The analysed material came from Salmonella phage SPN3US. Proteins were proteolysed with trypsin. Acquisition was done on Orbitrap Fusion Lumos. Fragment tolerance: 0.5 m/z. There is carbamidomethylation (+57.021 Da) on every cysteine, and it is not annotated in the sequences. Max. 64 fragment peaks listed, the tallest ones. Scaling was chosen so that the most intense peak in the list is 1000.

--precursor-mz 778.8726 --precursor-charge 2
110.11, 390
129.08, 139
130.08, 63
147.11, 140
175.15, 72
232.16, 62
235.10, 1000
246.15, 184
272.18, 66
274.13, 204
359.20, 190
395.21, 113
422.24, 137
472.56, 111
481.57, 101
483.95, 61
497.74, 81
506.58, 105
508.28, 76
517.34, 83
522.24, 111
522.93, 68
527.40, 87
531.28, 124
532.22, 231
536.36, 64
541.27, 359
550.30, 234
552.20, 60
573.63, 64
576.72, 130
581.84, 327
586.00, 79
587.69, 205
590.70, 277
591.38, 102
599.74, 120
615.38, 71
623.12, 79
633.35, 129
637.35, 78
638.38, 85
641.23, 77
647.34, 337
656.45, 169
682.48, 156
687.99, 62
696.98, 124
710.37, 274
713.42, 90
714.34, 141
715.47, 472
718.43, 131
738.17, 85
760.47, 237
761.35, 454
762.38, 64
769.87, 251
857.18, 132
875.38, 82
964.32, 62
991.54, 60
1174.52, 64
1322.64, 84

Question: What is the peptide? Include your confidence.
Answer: HPGNCGHDHSVLVK (99%)

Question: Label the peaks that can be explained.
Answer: 129.08 -> y1-18, 147.11 -> y1, 235.10 -> b2, 246.15 -> y2, 274.13 -> b3-18, 359.20 -> y3, 527.40 -> y5-18, 541.27 -> b10-18(2+), 550.30 -> b10(2+), 599.74 -> b11(2+), 623.12 -> b6, 633.35 -> y11(2+), 647.34 -> b12-18(2+), 656.45 -> b12(2+), 682.48 -> y6, 710.37 -> y13(2+), 769.87 -> parent-18(2+), 875.38 -> b8, 991.54 -> y9, 1322.64 -> y12

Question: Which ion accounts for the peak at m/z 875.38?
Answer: Assignment for m/z 875.38: b8, i.e. the first 8 residues (HPGNCGHD), charge 1+.

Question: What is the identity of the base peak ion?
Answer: At m/z 235.10: b2, corresponding to the first 2 residues (HP), charge 1+.

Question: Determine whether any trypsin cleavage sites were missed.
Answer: Count: 0.

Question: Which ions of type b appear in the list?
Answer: b2, b6, b8, b10, b11 and b12.